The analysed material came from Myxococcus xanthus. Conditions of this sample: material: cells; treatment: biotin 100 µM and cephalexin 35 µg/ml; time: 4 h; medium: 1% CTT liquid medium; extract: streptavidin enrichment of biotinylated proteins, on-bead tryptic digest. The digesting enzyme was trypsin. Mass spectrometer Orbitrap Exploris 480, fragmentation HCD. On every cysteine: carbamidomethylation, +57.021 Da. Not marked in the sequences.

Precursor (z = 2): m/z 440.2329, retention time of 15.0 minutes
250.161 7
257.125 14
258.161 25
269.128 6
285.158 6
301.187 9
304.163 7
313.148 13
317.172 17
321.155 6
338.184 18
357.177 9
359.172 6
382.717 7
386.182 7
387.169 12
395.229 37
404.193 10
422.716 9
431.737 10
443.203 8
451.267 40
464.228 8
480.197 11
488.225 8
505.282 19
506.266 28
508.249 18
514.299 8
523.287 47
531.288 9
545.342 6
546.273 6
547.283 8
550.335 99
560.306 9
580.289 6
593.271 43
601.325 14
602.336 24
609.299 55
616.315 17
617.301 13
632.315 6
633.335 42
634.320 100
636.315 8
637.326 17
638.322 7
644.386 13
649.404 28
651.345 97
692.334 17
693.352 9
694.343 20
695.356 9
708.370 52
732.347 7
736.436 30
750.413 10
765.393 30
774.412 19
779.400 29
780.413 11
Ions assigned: 395.23 (y3 +FTK); 523.29 (y4 +Q); 651.35 (y5 +Q); 382.72 (y6(2+) +L); 357.18 (b3 +DLQ); 506.27 (y4-17); 633.34 (y5-18); 634.32 (y5-17); 317.17 (y5-18(2+)); 404.19 (QQF internal)
Suggested sequence: DLQQFTK - firm, 98%
Modifications: none
Chemical formula: C39H62N10O13
Theoretical neutral mass: 878.4498 Da
Error: +1.7 ppm
Matched intensity: 30%
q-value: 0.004
Neutral mass: 878.451 Da